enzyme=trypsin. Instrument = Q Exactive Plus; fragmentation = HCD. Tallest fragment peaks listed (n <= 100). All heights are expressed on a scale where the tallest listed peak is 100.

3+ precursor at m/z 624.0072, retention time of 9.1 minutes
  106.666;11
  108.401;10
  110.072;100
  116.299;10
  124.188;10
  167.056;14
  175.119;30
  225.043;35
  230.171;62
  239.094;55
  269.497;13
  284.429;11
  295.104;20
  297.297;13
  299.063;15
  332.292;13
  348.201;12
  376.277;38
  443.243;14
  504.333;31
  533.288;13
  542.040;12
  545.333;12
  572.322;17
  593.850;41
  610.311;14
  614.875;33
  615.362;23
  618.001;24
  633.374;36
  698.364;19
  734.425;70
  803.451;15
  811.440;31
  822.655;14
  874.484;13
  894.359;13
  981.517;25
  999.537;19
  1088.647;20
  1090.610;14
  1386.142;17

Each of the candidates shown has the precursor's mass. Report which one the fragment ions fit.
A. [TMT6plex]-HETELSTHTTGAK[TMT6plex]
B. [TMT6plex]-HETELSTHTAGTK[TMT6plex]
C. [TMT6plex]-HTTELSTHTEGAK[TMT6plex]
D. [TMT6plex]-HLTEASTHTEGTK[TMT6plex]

C
Matches (b and y ions) = 2 for A, 1 for B, 7 for C and 1 for D.

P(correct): 0.99
Fragment matches:
376.277  y1
504.333  y3
633.374  y4
734.425  y5
698.364  b4
811.440  b5
999.537  b7
615.362  y4-H2O
981.517  b7-H2O
610.311  b9-H2O^2
618.001  parent-H2O^3
110.072  immonium H
230.171  tag ion